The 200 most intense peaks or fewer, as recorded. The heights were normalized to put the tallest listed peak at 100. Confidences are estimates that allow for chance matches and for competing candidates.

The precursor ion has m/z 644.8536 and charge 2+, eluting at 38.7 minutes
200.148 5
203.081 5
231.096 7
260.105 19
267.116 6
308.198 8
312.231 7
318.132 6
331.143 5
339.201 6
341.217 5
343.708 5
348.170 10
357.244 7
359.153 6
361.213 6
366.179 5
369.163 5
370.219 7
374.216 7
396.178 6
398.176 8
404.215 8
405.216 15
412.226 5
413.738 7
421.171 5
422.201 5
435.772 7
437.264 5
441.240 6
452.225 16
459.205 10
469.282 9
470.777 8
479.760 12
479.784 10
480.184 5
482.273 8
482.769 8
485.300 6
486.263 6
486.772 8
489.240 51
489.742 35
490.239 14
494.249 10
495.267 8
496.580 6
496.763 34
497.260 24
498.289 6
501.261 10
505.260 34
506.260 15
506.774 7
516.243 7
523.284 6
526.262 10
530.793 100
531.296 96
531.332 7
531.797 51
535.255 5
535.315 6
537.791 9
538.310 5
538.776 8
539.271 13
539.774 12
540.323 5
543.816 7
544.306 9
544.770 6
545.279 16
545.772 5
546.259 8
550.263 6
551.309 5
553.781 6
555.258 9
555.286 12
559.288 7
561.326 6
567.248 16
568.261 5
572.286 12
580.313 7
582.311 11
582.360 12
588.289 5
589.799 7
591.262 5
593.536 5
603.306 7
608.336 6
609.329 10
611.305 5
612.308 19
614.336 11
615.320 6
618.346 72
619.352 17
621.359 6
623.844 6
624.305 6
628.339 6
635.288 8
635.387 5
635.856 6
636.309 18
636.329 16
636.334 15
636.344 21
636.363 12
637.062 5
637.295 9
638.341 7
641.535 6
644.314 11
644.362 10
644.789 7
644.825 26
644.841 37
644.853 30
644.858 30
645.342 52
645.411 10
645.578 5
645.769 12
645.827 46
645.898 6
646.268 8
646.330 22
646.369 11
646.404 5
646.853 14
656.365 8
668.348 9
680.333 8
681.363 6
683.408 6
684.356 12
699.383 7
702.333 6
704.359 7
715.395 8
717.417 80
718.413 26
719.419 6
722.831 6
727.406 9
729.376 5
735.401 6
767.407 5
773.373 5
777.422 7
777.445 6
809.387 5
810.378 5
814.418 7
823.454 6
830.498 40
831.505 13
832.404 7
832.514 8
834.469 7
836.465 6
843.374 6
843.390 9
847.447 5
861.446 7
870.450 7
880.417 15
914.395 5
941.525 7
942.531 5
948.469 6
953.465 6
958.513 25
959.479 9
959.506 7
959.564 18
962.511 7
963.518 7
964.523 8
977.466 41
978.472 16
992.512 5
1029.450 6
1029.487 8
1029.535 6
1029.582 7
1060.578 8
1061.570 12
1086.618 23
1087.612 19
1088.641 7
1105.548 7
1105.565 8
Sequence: AMGAQLVLTEGAK (99%)
PTMs: none | Formula: C55H97N15O18S | Precursor error: +5.4 ppm | Measured neutral mass: 1287.693 Da
Matched peaks:
- 717.417: y7
- 618.346: y6
- 830.498: y8
- 505.260: y5
- 644.853: parent^2
- 1086.618: y11
- 260.105: b3
- 1087.612: y11 iso1
- 619.352: y6 iso1
- 636.334: parent-NH3^2
- 506.260: y5 iso1
- 831.505: y8 iso1
- 572.286: b6
- 609.329: y12^2
- 479.784: y9^2
- 459.205: b5
- 555.258: b6-NH3
- 404.215: y4
- 470.777: y9-H2O^2
- 832.514: y8 iso2
- 1029.582: y10
- 941.525: y9-NH3
- 543.816: y11^2
- 635.856: parent-H2O^2
- 942.531: y9-NH3 iso1
- 341.217: QLV internal
- 767.407: b8-NH3
- 331.143: b4
- 203.081: b2

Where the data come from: The sample originates from Phocaeicola dorei CL02T00C15. The study asks how Bacteroides species change Clostridioides difficile toxin expression in mixed biofilms. Proteomics compares Phocaeicola (Bacteroides) dorei biofilms grown alone with biofilms co-cultured with C. difficile, three biological replicates each. Experimental condition: strain: CL02T00C15; medium: SAB+ broth. Digestion enzyme: trypsin. Mass spectrometer: timsTOF Pro.